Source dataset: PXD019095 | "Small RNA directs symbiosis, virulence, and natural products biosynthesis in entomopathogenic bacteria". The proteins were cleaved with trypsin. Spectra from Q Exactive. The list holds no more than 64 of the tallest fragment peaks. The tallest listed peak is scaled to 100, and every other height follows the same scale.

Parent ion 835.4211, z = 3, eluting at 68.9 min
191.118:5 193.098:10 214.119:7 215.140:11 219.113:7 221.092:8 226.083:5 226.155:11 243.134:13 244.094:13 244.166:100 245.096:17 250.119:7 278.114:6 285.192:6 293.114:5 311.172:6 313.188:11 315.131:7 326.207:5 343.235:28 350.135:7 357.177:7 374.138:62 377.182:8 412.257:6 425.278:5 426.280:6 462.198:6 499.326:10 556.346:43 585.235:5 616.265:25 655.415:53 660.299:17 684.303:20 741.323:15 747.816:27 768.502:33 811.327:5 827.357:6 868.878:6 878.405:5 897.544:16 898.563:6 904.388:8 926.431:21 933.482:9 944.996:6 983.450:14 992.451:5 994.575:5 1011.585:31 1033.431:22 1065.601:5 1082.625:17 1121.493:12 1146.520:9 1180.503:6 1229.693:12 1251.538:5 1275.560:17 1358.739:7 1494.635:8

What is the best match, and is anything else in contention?
IEPM(+15.99)EPGGVGYEFANEIVGGVVPK
How sure: firm

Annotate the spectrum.
y2+ 244.166, int(EPM(+15.99)) 374.138, y7+ 655.415, y6+ 556.346, y8+ 768.502, y10+ 1011.585, y3+ 343.235, b5+ 616.265, b9+ 926.431, b12+ 1275.560, y11+ 1082.625, int(PM(+15.99)) 245.096, y9+ 897.544, b10+ 983.450, int(NE) 244.094, b2+ 243.134, y12+ 1229.693, a2+ 215.140, y2-H2O+ 226.155, int(VGGV) 313.188, int(GY-CO) 193.098, y5+ 499.326, b11+ 1146.520, int(GVGY) 377.182, int(GY) 221.092, int(GGV) 214.119, int(NEI) 357.177, int(GYE) 350.135, y13+ 1358.739, int(FA) 219.113, int(ANE) 315.131, b8+ 827.357, int(EFAN) 462.198, y19++ 944.996, int(PGGV) 311.172, int(YE) 293.114, y11-NH3+ 1065.601, y3-NH3+ 326.207, y4-NH3+ 425.278, int(FA-CO) 191.118, int(PM(+15.99)EPGG) 585.235, int(NE-H2O) 226.083